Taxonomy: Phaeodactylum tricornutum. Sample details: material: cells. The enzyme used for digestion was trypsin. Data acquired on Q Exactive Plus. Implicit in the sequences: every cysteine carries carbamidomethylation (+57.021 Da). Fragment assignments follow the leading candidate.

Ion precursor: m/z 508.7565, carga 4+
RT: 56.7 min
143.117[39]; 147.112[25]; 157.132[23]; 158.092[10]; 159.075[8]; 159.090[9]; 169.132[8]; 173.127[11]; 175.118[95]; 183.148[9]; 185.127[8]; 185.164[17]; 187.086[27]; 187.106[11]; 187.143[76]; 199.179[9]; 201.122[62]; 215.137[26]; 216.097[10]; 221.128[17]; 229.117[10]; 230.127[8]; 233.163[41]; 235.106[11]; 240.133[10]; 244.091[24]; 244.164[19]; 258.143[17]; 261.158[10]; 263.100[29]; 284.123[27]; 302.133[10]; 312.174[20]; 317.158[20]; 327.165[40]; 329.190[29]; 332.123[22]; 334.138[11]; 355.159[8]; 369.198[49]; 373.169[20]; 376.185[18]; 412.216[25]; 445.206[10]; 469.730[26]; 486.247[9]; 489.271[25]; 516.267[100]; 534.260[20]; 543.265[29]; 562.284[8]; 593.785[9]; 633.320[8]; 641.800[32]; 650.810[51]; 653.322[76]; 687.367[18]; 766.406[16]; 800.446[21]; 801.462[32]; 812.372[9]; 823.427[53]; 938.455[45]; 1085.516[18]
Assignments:
158.092  y1-NH3
159.075  int. GT
175.118  y1
187.106  int. SV
216.097  int. GGT
233.163  a2
235.106  int. FD-CO
240.133  int. SVA-H2O
258.143  int. SVA
261.158  b2
263.100  int. FD
284.123  int. DSV-H2O
302.133  int. DSV
312.174  y2
327.165  y5(2+)
369.198  y3
373.169  int. DSVA
376.185  b3
412.216  y7(2+)
445.206  b4-H2O
469.730  y8(2+)
516.267  y4
534.260  y9-H2O(2+)
543.265  y9(2+)
562.284  b5
593.785  y10(2+)
633.320  b6
641.800  y12-H2O(2+)
650.810  y12(2+)
653.322  y5
766.406  y6
823.427  y7
938.455  y8
1085.516  y9
ID: LFDSVAVGGTFDGLHFGHR
Certainty: 0.99
Next best: none in contention
Mods: none
Chemical formula: C93H134N26O26
Share of listed intensity explained: 60%
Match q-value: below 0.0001
Organism: Phaeodactylum tricornutum
Measured neutral mass: 2030.997 Da
Order not fixed by the main ion series: L1-F2, S4-V5